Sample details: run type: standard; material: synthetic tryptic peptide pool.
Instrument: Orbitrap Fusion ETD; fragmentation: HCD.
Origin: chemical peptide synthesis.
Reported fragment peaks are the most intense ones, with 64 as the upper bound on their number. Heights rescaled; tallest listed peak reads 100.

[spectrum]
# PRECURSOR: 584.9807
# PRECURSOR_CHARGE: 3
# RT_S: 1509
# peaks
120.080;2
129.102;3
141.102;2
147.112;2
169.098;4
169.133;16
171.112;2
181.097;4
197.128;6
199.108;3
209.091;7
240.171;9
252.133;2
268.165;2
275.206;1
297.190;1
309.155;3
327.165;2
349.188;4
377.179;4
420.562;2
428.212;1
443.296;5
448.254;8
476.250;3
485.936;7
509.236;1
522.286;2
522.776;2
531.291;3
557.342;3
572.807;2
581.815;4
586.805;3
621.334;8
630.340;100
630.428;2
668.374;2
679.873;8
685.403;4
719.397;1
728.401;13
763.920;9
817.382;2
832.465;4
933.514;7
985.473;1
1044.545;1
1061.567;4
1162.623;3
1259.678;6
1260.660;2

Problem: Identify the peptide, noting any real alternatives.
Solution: EPAPVPTQTFQNPAKK, probability 0.99

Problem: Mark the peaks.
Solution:
m/z 120.080: imm. F
m/z 129.102: y1-H2O
m/z 141.102: internal PA-CO
m/z 147.112: y1
m/z 169.098: internal PA
m/z 169.133: internal PV-CO
m/z 197.128: internal PV
m/z 199.108: a2
m/z 209.091: b2-H2O
m/z 268.165: internal APV
m/z 275.206: y2
m/z 297.190: internal PAK
m/z 309.155: internal PTQ-H2O
m/z 327.165: internal PTQ
m/z 377.179: b4-H2O
m/z 428.212: internal PTQT
m/z 443.296: y4
m/z 476.250: b5-H2O
m/z 485.936: y13^3
m/z 522.286: y9-H2O^2
m/z 522.776: y9-NH3^2
m/z 531.291: y9^2
m/z 557.342: y5
m/z 572.807: y10-H2O^2
m/z 581.815: y10^2
m/z 621.334: y11-H2O^2
m/z 630.340: y11^2
m/z 668.374: y6-NH3
m/z 679.873: y12^2
m/z 685.403: y6
m/z 719.397: y13-H2O^2
m/z 728.401: y13^2
m/z 763.920: y14^2
m/z 832.465: y7
m/z 933.514: y8
m/z 1044.545: y9-NH3
m/z 1061.567: y9
m/z 1162.623: y10
m/z 1259.678: y11
m/z 1260.660: y11 iso1